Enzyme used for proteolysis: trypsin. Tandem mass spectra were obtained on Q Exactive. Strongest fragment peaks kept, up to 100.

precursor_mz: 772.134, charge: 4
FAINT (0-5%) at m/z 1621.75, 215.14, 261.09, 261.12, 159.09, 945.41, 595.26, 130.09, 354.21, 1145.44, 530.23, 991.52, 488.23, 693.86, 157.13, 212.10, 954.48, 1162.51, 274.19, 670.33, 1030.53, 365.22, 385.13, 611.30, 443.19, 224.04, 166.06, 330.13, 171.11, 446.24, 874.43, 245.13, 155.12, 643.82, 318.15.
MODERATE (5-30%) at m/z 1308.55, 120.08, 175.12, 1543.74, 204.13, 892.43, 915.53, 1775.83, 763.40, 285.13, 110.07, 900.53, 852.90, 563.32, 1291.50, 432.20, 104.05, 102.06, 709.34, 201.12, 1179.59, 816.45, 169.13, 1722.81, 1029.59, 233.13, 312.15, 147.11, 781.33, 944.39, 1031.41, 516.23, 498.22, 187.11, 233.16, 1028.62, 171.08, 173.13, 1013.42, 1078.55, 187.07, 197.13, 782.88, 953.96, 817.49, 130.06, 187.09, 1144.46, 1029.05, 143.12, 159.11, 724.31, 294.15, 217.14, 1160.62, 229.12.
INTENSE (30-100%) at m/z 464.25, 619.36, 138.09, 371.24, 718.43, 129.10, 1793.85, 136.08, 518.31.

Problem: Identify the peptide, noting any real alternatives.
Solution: LMKPNHHELGEMFGTAITSVEEAVPYGK
Probability: 99%

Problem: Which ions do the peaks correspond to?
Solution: 102.06 [imm. E], 104.05 [imm. M], 110.07 [imm. H], 120.08 [imm. F], 129.10 [y(1)-18], 130.09 [y(1)-17], 136.08 [imm. Y], 147.11 [y(1)], 187.11 [y(2)-17], 204.13 [y(2)], 217.14 [a(2)], 245.13 [b(2)], 318.15 [int(PYG)], 330.13 [int(EEA)], 446.24 [y(4)-18], 464.25 [y(4)], 563.32 [y(5)], 643.82 [b(11)^2], 709.34 [b(12)^2], 763.40 [y(7)], 782.88 [b(13)^2], 852.90 [b(15)-18^2], 874.43 [y(8)-18], 1078.55 [y(10)], 1179.59 [y(11)], 1621.75 [b(14)], 1722.81 [b(15)], 1775.83 [b(16)-18], 1793.85 [b(16)]

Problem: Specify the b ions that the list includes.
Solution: b2, b11, b12, b13, b14, b15 and b16.

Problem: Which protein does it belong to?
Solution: 1-phosphofructokinase (fruK, O31714), residues 177 to 204.